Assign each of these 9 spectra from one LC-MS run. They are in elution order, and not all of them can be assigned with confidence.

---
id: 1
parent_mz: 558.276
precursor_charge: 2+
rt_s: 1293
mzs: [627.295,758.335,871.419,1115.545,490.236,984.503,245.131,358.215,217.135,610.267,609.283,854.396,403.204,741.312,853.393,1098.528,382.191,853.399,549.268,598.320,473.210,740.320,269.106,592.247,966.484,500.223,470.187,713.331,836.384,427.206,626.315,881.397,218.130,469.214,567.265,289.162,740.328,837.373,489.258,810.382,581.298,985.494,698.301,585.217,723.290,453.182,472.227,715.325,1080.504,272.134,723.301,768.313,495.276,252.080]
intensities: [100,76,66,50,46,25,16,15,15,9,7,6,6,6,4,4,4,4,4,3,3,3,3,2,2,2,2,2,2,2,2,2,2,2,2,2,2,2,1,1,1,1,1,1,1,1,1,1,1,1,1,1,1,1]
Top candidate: MLLMHSNNR, 0.99
Calculated monoisotopic mass: 1114.5376 Da; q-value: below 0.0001; Observed mass: 1114.537 Da
Annotation: a(2) at 217.135 | b(2) at 245.131 | internal MH at 269.106 | y(2)-NH3 at 272.134 | y(2) at 289.162 | b(3) at 358.215 | internal LMH at 382.191 | y(3) at 403.204 | y(7)-H2O²⁺ at 427.206 | internal HSNN at 453.182 | y(4)-H2O at 472.227 | y(4)-NH3 at 473.210 | b(4) at 489.258 | y(4) at 490.236 | internal LLMH at 495.276 | p-H2O²⁺ at 549.268 | a(5) at 598.320 | y(5)-H2O at 609.283 | y(5)-NH3 at 610.267 | b(5) at 626.315 | y(5) at 627.295 | y(6)-H2O at 740.328 | y(6)-NH3 at 741.312 | y(6) at 758.335 | y(7)-NH3 at 854.396 | y(7) at 871.419 | y(8)-H2O at 966.484 | y(8) at 984.503 | p at 1115.545

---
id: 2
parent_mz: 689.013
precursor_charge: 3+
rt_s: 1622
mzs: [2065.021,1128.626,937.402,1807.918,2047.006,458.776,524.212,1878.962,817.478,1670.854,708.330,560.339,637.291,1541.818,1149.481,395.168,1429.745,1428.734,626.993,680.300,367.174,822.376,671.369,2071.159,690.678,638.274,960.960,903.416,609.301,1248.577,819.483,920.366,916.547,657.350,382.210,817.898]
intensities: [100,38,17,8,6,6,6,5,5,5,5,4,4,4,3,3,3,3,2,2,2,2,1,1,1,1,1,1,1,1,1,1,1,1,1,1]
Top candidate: DAAHEIANDPDVKEAGTAIK, 0.99
Calculated monoisotopic mass: 2064.0124 Da; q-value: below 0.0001; Observed mass: 2064.017 Da
Annotation: a(4) at 367.174 | b(4) at 395.168 | y(9)²⁺ at 458.776 | b(5) at 524.212 | y(6) at 560.339 | a(6) at 609.301 | y(18)³⁺ at 626.993 | b(6) at 637.291 | y(7)-H2O at 671.369 | b(7) at 708.330 | y(8) at 817.478 | b(8) at 822.376 | b(18)²⁺ at 903.416 | y(9) at 916.547 | b(9) at 937.402 | y(11) at 1128.626 | b(11) at 1149.481 | y(14) at 1428.734 | y(14) M+1 at 1429.745 | y(15) at 1541.818 | y(16) at 1670.854 | y(17) at 1807.918 | y(18) at 1878.962 | p at 2065.021

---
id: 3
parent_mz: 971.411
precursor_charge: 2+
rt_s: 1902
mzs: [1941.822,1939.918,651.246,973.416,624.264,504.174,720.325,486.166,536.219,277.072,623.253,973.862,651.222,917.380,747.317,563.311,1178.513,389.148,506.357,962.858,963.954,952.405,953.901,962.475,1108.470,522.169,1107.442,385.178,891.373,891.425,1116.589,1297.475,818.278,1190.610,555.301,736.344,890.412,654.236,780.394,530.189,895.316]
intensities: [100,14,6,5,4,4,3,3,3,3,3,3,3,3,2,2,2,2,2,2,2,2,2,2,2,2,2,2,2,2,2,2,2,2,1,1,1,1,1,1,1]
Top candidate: LDC(cam)DFIAGC(cam)DGYHGVSR, 0.90
Calculated monoisotopic mass: 1940.8145 Da; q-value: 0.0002; Observed mass: 1940.807 Da
Annotation: b(3) at 389.148 | b(4)-H2O at 486.166 | b(4) at 504.174 | y(5) at 555.301 | a(5) at 623.253 | b(5) at 651.246 | y(8) at 890.412 | y(10) at 1107.442 | y(11) at 1178.513 | p at 1941.822

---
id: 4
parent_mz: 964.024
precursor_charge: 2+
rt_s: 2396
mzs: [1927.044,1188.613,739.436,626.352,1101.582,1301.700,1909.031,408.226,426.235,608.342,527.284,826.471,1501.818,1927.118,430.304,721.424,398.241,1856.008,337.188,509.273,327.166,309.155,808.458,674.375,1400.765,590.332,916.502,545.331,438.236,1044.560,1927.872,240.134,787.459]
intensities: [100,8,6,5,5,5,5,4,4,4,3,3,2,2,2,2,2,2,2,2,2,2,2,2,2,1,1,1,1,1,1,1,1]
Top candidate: APASVTVISGQEIEDGLIK, 0.99
Calculated monoisotopic mass: 1926.0310 Da; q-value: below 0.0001; Observed mass: 1926.033 Da
Annotation: b(3) at 240.134 | b(4)-H2O at 309.155 | b(4) at 327.166 | a(5) at 398.241 | b(5)-H2O at 408.226 | b(5) at 426.235 | y(4) at 430.304 | b(6)-H2O at 509.273 | b(6) at 527.284 | y(5) at 545.331 | b(7)-H2O at 608.342 | b(7) at 626.352 | y(6) at 674.375 | b(8)-H2O at 721.424 | b(8) at 739.436 | y(7) at 787.459 | b(9)-H2O at 808.458 | b(9) at 826.471 | y(8) at 916.502 | y(9) at 1044.560 | y(10) at 1101.582 | y(11) at 1188.613 | y(12) at 1301.700 | y(13) at 1400.765 | y(14) at 1501.818 | y(18) at 1856.008 | p at 1927.044

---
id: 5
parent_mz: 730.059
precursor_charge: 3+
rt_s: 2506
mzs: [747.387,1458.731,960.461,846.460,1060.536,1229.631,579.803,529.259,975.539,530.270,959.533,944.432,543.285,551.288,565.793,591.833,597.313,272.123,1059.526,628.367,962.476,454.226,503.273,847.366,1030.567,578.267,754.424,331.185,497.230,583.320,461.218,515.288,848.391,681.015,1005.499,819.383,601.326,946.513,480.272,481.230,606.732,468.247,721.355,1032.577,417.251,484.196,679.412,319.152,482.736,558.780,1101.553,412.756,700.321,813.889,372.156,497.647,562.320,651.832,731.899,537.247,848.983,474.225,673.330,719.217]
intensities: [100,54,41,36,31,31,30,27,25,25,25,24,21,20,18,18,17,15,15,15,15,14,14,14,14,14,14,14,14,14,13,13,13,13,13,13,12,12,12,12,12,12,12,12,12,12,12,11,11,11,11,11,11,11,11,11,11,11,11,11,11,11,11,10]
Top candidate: KGDTATSGEIVVALVGEEATLK, 0.90
Calculated monoisotopic mass: 2187.1634 Da; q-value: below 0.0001; Observed mass: 2187.155 Da
Annotation: y(9)²⁺ at 480.272 | b(11)²⁺ at 530.270 | b(12)²⁺ at 579.803 | y(6)-NH3 at 673.330 | b(8)-H2O at 700.321 | y(7) at 747.387 | a(9) at 819.383 | y(8) at 846.460 | b(9) at 847.366 | y(9) at 959.533 | b(10) at 960.461 | y(10) at 1030.567 | b(11) at 1059.526 | b(13) at 1229.631

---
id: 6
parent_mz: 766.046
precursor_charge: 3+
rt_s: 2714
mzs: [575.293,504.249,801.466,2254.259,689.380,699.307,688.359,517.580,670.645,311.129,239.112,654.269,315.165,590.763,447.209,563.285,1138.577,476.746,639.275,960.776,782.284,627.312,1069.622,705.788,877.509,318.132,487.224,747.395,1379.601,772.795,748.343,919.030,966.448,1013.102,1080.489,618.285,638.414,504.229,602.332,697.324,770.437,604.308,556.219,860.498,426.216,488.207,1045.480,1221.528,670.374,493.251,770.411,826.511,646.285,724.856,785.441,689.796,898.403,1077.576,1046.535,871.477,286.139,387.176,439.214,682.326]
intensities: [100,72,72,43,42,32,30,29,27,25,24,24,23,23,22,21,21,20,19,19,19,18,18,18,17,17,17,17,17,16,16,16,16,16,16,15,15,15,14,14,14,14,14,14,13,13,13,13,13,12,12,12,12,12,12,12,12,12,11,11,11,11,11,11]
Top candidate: IGYASADQSWTESVLLAGQSGR, 0.60
Observed mass: 2295.116 Da
Annotation: internal TES at 318.132 | y(5)-NH3 at 487.224 | y(5) at 504.249 | b(6) at 563.285 | y(6) at 575.293 | y(7)-H2O at 670.374 | y(8) at 801.466 | b(13)-NH3 at 1379.601

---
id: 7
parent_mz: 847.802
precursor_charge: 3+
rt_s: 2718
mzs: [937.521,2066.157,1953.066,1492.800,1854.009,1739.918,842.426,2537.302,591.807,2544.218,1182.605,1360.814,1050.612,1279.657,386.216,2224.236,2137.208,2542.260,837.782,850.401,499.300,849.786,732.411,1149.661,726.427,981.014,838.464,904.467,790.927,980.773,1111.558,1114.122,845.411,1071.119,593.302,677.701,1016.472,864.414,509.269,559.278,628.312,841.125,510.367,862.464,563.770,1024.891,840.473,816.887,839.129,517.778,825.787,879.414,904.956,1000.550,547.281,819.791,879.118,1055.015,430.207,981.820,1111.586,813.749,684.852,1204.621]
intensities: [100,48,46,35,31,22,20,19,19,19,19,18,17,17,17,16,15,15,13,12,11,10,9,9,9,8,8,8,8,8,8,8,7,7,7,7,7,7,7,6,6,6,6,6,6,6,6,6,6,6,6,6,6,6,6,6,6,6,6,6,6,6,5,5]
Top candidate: MLTAAHEPLFAPLVLPNGAVLPNR, 0.90
Calculated monoisotopic mass: 2540.3937 Da; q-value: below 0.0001; Observed mass: 2540.384 Da
Annotation: y(3) at 386.216 | y(4) at 499.300 | b(10)-H2O²⁺ at 547.281 | b(11)²⁺ at 591.807 | y(7) at 726.427 | y(8) at 840.473 | y(9) at 937.521 | y(10) at 1050.612 | b(10) at 1111.558 | y(11) at 1149.661 | b(11) at 1182.605 | b(12) at 1279.657

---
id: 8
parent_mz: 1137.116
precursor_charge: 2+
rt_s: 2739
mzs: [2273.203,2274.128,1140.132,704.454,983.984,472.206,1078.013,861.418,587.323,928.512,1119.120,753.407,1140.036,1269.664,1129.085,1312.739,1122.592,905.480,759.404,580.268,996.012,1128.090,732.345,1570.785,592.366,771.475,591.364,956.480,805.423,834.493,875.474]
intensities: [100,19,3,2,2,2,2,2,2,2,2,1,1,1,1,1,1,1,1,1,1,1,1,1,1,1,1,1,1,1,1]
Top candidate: VLAVHALEEADDPAALLAEIGR, 0.60
Observed mass: 2272.217 Da
Annotation: b(6) at 591.364 | b(7) at 704.454 | y(7) at 771.475 | p-H2O²⁺ at 1128.090 | p at 2273.203

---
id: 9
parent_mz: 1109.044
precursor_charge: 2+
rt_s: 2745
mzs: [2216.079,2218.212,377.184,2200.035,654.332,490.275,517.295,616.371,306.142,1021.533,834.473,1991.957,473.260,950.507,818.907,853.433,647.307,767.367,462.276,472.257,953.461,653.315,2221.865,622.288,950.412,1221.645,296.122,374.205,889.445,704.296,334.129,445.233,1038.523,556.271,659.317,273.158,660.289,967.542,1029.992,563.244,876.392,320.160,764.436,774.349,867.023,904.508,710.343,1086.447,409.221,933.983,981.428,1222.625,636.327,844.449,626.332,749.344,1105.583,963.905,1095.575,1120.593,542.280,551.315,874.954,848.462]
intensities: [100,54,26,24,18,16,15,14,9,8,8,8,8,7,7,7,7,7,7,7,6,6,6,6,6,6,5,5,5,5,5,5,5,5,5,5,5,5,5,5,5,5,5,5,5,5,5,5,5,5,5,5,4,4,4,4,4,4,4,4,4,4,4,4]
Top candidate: ASFALYNTEAEADAFVDALAK, 0.90
Calculated monoisotopic mass: 2216.0637 Da; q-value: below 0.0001; Observed mass: 2216.073 Da
Annotation: b(3) at 306.142 | b(4) at 377.184 | b(5)-H2O at 472.257 | b(5) at 490.275 | y(5) at 517.295 | y(6) at 616.371 | b(7) at 767.367 | y(15)-NH3²⁺ at 774.349 | y(8) at 834.473 | y(19)²⁺ at 1029.992

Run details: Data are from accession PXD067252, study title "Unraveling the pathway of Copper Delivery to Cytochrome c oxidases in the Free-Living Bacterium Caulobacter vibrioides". The sample material stems from Caulobacter vibrioides NA1000. enzyme=trypsin. The instrument in this experiment was timsTOF Pro.